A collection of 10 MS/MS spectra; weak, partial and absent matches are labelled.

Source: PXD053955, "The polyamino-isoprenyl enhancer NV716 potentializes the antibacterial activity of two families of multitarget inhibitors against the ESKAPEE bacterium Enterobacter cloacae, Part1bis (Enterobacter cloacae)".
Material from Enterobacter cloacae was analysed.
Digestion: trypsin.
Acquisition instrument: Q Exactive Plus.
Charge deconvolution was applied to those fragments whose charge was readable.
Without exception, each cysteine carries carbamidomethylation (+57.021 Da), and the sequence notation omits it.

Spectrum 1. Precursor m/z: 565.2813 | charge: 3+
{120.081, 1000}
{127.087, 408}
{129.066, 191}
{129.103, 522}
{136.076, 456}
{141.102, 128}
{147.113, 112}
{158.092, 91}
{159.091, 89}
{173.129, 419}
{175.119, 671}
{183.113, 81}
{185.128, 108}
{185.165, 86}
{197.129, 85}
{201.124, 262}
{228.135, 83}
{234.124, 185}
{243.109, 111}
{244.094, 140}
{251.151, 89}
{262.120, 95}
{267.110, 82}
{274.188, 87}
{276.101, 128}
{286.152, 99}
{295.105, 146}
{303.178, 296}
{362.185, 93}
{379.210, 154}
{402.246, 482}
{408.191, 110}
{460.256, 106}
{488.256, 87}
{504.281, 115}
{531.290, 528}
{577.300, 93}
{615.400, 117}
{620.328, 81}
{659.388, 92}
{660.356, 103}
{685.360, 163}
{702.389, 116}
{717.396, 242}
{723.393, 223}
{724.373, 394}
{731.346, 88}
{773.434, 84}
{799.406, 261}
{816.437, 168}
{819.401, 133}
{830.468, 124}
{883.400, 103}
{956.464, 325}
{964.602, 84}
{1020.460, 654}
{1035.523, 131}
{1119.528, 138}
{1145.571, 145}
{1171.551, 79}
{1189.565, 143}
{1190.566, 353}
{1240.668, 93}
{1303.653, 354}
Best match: LSMGVQDFNK[Carbamyl]EVQR - 90%
Marked peaks: y1 175.119, y2 303.178, y3 402.246, y4 531.290, y5 702.389, y6 816.437, b2 201.124, b5 488.256, b7 731.346, y1-NH3 158.092, y2-NH3 286.152, y5-NH3 685.360, y6-NH3 799.406, y9-NH3 1189.565, b2-H2O 183.113, a2 173.129, SMG internal 276.101, F immonium 120.081

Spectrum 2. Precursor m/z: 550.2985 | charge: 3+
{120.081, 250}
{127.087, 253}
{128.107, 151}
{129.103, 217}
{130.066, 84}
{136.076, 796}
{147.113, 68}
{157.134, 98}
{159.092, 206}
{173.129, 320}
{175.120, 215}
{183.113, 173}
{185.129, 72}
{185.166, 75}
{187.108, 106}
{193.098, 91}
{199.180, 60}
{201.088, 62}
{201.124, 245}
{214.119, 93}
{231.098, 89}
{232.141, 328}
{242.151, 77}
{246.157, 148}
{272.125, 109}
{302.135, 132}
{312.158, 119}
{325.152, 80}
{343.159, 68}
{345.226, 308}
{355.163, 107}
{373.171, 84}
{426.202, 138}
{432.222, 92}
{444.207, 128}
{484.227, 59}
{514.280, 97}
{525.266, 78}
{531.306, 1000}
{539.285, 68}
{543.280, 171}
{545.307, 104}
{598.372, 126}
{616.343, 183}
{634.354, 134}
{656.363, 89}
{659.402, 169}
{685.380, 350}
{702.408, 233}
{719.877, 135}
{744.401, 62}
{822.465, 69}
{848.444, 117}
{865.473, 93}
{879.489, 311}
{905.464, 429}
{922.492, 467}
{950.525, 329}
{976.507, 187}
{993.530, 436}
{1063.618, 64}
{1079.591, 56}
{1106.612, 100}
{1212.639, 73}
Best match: VTEAAALAGYK[Carbamyl]WLGR - 90%
Marked peaks: y1 175.120, y2 232.141, y3 345.226, y4 531.306, y5 702.408, y6 865.473, y7 922.492, y8 993.530, y9 1106.612, b2 201.124, b6 543.280, b7 656.363, y4-NH3 514.280, y5-NH3 685.380, y6-NH3 848.444, y7-NH3 905.464, y8-NH3 976.507, b2-H2O 183.113, b3-H2O 312.158, b6-H2O 525.266, a2 173.129, AL-CO internal 157.134, AL internal 185.129, EA internal 201.088, AAA internal 214.119, TE internal 231.098, LAG internal 242.151, EAA internal 272.125, TEA internal 302.135, TEAA internal 373.171, Y immonium 136.076, W immonium 159.092

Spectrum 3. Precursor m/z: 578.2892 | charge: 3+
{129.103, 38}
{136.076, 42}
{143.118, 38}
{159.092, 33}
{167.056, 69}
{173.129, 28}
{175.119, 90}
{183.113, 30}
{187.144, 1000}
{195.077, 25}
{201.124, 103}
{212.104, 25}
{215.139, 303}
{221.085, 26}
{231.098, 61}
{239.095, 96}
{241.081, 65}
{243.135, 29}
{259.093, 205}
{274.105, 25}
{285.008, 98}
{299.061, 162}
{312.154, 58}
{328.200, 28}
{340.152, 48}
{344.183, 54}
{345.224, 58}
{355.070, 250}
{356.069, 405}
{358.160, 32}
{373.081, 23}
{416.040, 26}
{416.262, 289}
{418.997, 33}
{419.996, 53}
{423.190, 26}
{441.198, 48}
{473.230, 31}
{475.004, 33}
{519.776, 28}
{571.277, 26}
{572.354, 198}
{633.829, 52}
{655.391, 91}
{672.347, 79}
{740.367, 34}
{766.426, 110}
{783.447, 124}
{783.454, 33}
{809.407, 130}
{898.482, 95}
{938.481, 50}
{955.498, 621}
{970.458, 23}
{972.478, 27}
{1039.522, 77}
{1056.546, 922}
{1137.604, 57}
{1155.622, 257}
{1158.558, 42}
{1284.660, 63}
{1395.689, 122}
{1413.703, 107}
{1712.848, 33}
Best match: QSAATLWYHANTPNR with an M+3 precursor - 55%
Marked peaks: y1 175.119, y6 672.347, y7 809.407, y8 972.478, y9 1158.558, b7-H2O 740.367, prec-H2O 3+ 571.277, Y immonium 136.076, W immonium 159.092

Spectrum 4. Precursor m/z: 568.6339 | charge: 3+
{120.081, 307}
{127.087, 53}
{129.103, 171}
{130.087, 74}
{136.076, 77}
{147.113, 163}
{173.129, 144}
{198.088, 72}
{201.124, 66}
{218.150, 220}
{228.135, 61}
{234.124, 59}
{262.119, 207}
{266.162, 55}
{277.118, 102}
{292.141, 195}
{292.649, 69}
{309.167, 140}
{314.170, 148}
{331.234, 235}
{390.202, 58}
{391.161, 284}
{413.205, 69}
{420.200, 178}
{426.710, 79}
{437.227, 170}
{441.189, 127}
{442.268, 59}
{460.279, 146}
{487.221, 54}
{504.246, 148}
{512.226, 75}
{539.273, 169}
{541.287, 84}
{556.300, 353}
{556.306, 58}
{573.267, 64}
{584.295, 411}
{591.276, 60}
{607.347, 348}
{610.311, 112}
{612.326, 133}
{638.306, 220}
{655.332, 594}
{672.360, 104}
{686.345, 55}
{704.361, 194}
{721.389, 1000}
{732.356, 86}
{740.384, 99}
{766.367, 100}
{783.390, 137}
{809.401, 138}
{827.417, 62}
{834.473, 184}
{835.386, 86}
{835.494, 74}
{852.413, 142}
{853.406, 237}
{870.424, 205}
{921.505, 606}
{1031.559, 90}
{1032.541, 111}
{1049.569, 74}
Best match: K[Carbamyl]HQFAQSLNFEIAK - 85%
Marked peaks: y1 147.113, y2 218.150, y3 331.234, y4 460.279, y5 607.347, y6 721.389, y7 834.473, y8 921.505, y9 1049.569, b2 309.167, b3 437.227, b4 584.295, b4 2+ 292.649, b5 655.332, b6 783.390, b7 870.424, y1-H2O 129.103, y1-NH3 130.087, y2-NH3 201.124, y4-H2O 442.268, y6-NH3 704.361, y9-H2O 1031.559, y9-NH3 1032.541, b2-NH3 292.141, b3-NH3 420.200, b5-NH3 638.306, b6-NH3 766.367, b7-H2O 852.413, b7-H2O 2+ 426.710, a4 556.300, LN internal 228.135, NF-CO internal 234.124, NF internal 262.119, FE internal 277.118, EIA internal 314.170, FEI internal 390.202, NFE internal 391.161, LNFE internal 504.246, F immonium 120.081

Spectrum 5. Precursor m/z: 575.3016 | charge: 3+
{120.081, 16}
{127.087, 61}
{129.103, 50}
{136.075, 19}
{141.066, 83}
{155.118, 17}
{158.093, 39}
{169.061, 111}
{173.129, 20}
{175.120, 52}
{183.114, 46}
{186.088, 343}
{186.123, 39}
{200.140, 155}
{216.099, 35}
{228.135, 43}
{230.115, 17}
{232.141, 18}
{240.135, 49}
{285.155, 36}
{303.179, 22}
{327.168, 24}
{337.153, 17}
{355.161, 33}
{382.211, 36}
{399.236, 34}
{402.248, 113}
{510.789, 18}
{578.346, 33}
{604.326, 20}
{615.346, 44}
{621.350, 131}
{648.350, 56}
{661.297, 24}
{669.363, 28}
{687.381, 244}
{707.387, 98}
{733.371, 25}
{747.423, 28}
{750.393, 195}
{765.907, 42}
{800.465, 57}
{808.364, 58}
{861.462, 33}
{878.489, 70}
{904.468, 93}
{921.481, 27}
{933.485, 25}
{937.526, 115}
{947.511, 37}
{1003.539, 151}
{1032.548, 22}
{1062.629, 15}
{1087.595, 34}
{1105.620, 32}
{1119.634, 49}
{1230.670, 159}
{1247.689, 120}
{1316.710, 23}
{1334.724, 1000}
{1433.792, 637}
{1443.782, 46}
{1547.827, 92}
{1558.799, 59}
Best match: no peptide assigned

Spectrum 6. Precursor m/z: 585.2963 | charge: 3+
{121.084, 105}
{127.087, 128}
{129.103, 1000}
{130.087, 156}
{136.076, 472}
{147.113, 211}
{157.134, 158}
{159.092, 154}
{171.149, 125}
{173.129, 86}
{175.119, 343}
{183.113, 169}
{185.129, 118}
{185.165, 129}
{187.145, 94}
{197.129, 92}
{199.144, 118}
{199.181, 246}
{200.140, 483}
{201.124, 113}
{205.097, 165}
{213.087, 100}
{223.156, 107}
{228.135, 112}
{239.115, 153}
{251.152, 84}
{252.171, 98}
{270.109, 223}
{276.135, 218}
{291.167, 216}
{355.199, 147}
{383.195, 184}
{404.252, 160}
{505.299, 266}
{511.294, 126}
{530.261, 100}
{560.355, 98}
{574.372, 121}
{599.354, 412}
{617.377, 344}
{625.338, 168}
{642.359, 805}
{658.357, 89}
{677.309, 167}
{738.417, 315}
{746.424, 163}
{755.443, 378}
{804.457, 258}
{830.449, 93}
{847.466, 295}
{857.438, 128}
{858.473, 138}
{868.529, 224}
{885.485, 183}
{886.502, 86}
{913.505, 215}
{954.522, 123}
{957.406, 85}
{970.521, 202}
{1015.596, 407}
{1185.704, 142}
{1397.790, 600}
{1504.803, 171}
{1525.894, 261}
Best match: FGAIAGCMVTEGTIK[Carbamyl]R - 90%
Marked peaks: y1 175.119, y4 560.355, y5 617.377, y6 746.424, y7 847.466, b2 205.097, b3 276.135, b7 677.309, y5-H2O 599.354, y7-NH3 830.449

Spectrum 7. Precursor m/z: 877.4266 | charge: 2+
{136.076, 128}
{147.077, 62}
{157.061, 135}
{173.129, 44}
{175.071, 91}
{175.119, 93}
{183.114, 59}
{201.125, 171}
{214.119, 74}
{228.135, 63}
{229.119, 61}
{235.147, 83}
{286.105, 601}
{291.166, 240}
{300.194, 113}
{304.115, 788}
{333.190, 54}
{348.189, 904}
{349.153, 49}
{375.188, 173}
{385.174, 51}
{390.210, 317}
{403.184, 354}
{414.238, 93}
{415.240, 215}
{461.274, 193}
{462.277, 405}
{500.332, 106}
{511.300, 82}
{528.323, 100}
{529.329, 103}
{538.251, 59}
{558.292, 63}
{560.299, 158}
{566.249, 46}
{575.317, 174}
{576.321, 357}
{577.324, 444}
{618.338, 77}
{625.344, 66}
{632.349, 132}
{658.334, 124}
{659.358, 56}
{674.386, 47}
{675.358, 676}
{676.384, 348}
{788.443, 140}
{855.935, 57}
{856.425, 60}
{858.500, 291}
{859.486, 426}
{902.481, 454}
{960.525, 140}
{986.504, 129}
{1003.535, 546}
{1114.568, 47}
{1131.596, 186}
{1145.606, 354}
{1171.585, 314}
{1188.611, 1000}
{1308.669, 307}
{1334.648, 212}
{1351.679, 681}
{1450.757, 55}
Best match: SSEVYGQTNIGGK[Carbamyl]GGTR - 90%
Marked peaks: y1 175.119, y3 333.190, y4 390.210, y6 618.338, y7 675.358, y8 788.443, y9 902.481, y10 1003.535, y11 1131.596, y12 1188.611, y13 1351.679, y14 1450.757, b2 175.071, b3 304.115, b4 403.184, b5 566.249, y7-NH3 658.334, y10-NH3 986.504, y11-NH3 1114.568, y12-NH3 1171.585, y13-NH3 1334.648, b2-H2O 157.061, b3-H2O 286.105, b4-H2O 385.174, a2 147.077, a4 375.188, a5 538.251, EV-CO internal 201.125, NI internal 228.135, EV internal 229.119, YGQ internal 349.153, Y immonium 136.076

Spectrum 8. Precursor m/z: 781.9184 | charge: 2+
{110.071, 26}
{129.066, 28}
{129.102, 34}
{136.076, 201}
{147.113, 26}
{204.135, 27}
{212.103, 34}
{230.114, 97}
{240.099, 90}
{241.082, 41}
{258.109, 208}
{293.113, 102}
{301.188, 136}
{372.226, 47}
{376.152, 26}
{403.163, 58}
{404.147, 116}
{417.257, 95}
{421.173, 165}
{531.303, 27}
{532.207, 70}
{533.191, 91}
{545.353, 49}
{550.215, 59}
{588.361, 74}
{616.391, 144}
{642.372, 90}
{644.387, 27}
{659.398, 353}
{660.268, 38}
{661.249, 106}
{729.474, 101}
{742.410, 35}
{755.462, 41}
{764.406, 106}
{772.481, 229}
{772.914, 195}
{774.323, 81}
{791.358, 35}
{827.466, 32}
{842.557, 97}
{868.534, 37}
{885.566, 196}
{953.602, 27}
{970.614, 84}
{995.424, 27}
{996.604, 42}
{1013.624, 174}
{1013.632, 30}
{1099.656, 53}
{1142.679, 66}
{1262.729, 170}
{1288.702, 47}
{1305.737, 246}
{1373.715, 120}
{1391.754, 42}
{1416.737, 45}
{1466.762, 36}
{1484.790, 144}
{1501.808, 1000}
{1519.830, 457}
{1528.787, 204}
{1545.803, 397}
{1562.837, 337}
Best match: QEYEQLIAK[Carbamyl]NRK - 90%
Marked peaks: y1 147.113, y3 417.257, y4 588.361, y5 659.398, y6 772.481, y7 885.566, y8 1013.624, y10 1305.737, b2 258.109, b3 421.173, b4 550.215, b6 791.358, b11 1416.737, y1-H2O 129.102, y5-NH3 642.372, y6-NH3 755.462, y7-NH3 868.534, y8-NH3 996.604, y10-NH3 1288.702, b2-H2O 240.099, b2-NH3 241.082, b3-H2O 403.163, b3-NH3 404.147, b4-H2O 532.207, b4-NH3 533.191, b5-H2O 660.268, b5-NH3 661.249, a2 230.114, prec-H2O 2+ 772.914, prec 1562.837, EY internal 293.113, Y immonium 136.076

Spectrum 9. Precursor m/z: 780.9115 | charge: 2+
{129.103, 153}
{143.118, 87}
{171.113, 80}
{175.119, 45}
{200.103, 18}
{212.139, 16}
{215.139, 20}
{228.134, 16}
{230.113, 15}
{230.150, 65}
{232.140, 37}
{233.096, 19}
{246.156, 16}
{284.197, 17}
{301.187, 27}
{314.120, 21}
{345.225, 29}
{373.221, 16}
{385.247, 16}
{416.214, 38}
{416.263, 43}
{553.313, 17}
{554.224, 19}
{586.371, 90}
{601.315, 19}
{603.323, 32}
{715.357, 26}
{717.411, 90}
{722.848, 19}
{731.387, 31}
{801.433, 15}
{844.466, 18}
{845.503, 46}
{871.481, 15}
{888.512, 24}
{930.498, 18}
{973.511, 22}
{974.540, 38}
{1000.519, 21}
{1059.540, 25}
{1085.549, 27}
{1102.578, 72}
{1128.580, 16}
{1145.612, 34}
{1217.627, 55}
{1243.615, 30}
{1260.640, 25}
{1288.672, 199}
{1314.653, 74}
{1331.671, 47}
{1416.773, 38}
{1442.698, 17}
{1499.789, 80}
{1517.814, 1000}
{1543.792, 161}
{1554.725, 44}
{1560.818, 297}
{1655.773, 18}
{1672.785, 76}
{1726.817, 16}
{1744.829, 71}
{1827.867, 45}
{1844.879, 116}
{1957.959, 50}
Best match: TKADQEK[Carbamyl]MGLALGR - 85%
Marked peaks: y1 175.119, y2 232.140, y3 345.225, y4 416.263, y6 586.371, y7 717.411, y8 888.512, y10 1145.612, y11 1260.640, y12 1331.671, b2 230.150, b3 301.187, b4 416.214, y8-NH3 871.481, y9-NH3 1000.519, y10-NH3 1128.580, y11-NH3 1243.615, y12-NH3 1314.653, b2-H2O 212.139, prec 1560.818

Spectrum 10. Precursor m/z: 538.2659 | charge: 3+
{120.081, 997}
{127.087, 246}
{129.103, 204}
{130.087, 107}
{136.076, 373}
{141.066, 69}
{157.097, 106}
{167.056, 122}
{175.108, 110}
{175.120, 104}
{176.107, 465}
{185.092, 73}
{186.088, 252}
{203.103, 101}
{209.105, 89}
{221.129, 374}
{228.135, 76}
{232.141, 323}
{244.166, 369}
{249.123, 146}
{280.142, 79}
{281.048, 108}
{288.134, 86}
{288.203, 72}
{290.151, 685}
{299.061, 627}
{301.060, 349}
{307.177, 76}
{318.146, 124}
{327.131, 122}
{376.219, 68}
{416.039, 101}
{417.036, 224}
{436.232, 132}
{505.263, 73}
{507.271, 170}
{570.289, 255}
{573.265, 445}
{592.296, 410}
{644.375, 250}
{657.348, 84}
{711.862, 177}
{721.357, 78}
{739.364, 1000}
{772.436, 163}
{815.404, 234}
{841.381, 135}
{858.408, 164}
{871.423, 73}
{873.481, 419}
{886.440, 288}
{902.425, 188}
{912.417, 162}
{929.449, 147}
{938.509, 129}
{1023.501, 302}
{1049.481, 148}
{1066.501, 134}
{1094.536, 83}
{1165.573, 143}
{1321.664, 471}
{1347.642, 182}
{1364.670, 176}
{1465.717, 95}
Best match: FTGVAAHAGGK[Carbamyl]PEDGR - 85%
Marked peaks: y1 175.120, y2 232.141, y5 573.265, y8 858.408, y9 929.449, y10 1066.501, y14 1364.670, y15 1465.717, b2 249.123, y8-NH3 841.381, y9-NH3 912.417, y10-NH3 1049.481, y14-NH3 1347.642, b3-H2O 288.134, b11-NH3 1023.501, a2 221.129, AGG internal 186.088, GVA internal 228.135, AAH internal 280.142, F immonium 120.081